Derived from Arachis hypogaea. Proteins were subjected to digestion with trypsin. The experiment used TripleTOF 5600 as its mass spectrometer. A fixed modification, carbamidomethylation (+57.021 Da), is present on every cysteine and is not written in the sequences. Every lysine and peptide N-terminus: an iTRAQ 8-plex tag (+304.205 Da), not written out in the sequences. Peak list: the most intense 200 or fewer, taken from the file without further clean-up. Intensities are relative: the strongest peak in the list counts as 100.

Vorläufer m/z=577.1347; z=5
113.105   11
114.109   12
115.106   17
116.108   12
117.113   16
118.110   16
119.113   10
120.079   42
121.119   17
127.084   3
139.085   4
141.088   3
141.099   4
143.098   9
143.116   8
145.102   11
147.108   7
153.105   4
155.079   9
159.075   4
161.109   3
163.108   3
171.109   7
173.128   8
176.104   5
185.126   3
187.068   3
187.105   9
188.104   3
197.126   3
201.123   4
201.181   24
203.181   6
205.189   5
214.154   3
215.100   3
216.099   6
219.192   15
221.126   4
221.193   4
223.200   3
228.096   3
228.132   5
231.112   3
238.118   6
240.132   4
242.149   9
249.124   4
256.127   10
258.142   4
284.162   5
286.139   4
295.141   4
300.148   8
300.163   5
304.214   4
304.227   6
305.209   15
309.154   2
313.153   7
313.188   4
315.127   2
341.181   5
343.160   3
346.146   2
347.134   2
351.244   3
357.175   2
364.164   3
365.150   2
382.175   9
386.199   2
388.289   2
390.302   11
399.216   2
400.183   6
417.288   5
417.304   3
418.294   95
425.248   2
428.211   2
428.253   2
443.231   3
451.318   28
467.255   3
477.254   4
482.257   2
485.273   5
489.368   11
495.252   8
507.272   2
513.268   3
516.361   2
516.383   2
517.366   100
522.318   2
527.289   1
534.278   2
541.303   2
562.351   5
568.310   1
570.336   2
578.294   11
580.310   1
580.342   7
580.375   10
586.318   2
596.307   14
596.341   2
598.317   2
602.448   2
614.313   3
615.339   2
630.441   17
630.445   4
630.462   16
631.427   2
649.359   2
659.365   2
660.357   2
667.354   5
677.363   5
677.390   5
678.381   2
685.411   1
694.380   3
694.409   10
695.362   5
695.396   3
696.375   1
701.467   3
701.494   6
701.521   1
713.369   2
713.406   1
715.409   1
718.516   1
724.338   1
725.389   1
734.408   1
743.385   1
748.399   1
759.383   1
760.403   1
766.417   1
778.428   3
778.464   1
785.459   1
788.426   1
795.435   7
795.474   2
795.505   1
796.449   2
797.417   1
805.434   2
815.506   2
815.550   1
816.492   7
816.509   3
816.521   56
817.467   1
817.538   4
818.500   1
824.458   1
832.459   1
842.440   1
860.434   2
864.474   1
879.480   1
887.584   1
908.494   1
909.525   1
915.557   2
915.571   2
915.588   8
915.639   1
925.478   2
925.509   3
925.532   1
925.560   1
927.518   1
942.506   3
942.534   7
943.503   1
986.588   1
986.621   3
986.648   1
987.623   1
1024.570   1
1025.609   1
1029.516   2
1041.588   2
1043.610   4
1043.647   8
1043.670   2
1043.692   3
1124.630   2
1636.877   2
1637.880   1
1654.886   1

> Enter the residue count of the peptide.
The peptide is 23 residues long.

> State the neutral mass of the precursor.
It is 2880.637 Da, since (m/z − 1.00728) × 5 gives that value.

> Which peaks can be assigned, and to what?
y1 at 451.318; y3 at 694.409; y5 at 942.506; y6 at 1041.588; y13 at 1654.886; b1 at 418.294; b2 at 517.366; b3 at 630.445; b4 at 701.494; b5 at 816.509; b6 at 915.588; b7 at 986.621; b8 at 1043.647; y2-H2O at 562.351; y3-NH3 at 677.390; y4-NH3 at 778.428; y5-NH3 at 925.509; y6-NH3 at 1024.570; y7-H2O at 1124.630; y13-H2O at 1636.877; a1 at 390.302; a2 at 489.368; a3 at 602.448; a6 at 887.584; internal GTG at 216.099; internal AGL at 242.149; internal ADV at 286.139; internal PGTG at 313.153; internal AGLA at 313.188; internal DVAG at 343.160; internal ADVA at 357.175; internal PGTGS at 400.183; internal PGTGSL at 513.268; reporter ion at 113.105; reporter ion at 114.109; reporter ion at 115.106; reporter ion at 116.108; reporter ion at 117.113; reporter ion at 118.110; reporter ion at 119.113; reporter ion at 121.119; y5 13C at 943.503; b7 13C at 987.623; y13-H2O 13C at 1637.880

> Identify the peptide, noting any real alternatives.
LVIADVAGLAPGTGSLTVFTNEK (prob. 99%)

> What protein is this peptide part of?
Aminomethyltransferase (Ahy_A04g021200, A0A445DJP1), residues 103 to 125 (not unique: other genes encoding it, 1).

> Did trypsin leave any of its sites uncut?
Zero.

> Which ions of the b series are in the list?
b1, b2, b3, b4, b5, b6, b7 and b8.